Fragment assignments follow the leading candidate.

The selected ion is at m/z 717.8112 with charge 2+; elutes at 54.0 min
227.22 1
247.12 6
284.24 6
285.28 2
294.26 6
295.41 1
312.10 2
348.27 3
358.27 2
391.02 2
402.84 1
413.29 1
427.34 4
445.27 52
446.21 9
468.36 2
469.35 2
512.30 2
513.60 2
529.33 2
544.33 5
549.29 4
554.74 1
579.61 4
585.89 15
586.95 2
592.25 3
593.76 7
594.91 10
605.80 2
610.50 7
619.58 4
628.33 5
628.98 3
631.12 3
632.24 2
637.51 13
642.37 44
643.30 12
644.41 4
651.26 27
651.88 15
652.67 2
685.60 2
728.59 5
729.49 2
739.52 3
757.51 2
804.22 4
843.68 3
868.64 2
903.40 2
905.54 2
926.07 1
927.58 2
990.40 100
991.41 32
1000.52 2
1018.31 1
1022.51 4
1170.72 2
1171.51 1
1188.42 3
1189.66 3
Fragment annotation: {"247.12": "y2", "348.27": "y3", "445.27": "y4", "990.40": "y8", "592.25": "b4", "804.22": "b6", "1188.42": "b9", "594.91": "b9++", "651.26": "b10++", "585.89": "b9-H2O++", "642.37": "b10-H2O++", "446.21": "y4 M+1", "991.41": "y8 M+1"}
ID: RQC[Carbamidomethyl]M[Oxidation]DPWPTLD [0.99]
Elemental formula: C60H91N17O20S2; Mass error: +0.7 ppm; Backbone bonds with an ion: 7 of 10; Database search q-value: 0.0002; From protein: WAP domain-containing protein (A0A8D0XEN3); Measured neutral mass: 1433.608 Da; Order not fixed by the main ion series: R1-C3, D5-P6

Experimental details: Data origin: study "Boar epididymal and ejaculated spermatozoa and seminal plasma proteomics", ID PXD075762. Organism(s): Sus scrofa domesticus. Peptides were produced with trypsin as the protease. Which instrument and fragmentation? LTQ Orbitrap Velos and CID. Fragment masses are of low resolution, good to about 0.5 m/z.